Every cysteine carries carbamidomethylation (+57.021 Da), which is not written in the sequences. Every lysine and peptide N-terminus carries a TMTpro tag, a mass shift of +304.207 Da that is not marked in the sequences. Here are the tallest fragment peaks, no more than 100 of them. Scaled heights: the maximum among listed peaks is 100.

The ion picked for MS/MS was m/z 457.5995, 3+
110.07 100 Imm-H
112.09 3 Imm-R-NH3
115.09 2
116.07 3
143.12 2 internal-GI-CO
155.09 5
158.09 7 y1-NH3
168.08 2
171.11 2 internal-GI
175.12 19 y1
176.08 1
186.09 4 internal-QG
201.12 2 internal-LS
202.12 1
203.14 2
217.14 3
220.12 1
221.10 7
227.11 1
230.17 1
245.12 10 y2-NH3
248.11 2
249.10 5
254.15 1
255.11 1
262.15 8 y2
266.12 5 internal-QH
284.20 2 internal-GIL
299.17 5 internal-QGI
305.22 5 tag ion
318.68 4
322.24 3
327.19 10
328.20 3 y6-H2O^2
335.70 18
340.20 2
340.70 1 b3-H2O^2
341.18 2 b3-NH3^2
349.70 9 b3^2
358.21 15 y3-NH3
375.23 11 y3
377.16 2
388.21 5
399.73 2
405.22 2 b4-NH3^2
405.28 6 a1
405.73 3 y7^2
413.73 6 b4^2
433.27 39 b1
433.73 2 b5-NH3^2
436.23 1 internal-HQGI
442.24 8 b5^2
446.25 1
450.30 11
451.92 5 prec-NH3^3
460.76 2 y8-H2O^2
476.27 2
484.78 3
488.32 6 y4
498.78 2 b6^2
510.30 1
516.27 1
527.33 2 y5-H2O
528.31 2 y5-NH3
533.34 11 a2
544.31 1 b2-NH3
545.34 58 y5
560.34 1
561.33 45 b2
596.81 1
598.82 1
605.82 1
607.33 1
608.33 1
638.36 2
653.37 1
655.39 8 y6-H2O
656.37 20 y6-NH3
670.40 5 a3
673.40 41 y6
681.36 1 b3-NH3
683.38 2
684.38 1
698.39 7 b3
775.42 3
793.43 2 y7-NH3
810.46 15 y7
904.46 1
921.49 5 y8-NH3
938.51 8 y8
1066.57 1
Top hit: QQHQGILSR
Posterior probability: 99%
Other candidates: none
Mods: only the fixed ones | Chemical formula: C52[13C]7H100N18[15N]2O17 | Explained intensity: 82% | Bond coverage: 8 of 8 | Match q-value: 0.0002 | Species: Homo sapiens | Measured neutral mass: 1369.777 Da

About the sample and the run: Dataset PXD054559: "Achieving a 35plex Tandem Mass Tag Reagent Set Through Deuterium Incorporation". Organism(s): Homo sapiens. Conditions of this sample: material: cells. Digestion: trypsin. Fragmented using HCD.